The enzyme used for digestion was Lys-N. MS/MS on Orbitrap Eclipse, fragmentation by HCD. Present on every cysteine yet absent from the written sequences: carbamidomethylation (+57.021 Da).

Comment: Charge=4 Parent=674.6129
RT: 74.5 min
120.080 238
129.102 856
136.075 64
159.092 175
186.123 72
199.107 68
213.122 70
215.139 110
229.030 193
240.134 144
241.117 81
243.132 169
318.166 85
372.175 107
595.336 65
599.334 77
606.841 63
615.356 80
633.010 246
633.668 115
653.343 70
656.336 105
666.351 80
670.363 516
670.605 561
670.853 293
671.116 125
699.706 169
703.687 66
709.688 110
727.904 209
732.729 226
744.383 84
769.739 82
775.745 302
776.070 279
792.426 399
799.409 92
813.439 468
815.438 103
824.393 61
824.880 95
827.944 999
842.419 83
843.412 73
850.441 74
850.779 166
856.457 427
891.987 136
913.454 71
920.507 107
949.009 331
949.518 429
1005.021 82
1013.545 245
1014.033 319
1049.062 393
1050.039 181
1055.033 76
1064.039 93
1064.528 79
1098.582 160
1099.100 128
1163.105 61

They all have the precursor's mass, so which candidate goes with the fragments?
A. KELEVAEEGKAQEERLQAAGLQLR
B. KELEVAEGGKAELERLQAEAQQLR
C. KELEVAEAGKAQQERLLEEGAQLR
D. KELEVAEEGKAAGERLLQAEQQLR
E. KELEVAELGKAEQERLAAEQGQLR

It's B: KELEVAEGGKAELERLQAEAQQLR. For the b and y ions, the match counts are 13 for A, 22 for B, 13 for C, 13 for D and 13 for E.

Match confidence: 99%
Peak identities: 615.356 y5+; 815.438 y7+; 606.841 y10++; 727.904 y12++; 792.426 y13++; 827.944 y14++; 891.987 y15++; 920.507 y16++; 949.009 y17++; 633.010 y17+++; 1013.545 y18++; 1049.062 y19++; 699.706 y19+++; 1098.582 y20++; 732.729 y20+++; 1163.105 y21++; 775.745 y21+++; 813.439 y22+++; 599.334 b5+; 799.409 b7+; 856.457 b8+; 913.454 b9+; 1005.021 y18-NH3++; 240.134 b2-H2O+; 241.117 b2-NH3+; 653.343 b6-NH3+; 670.363 prec-NH3++++; 186.123 int. GK; 215.139 int. EL-CO; 243.132 int. EL; 372.175 int. ELE; 949.518 y17++ iso1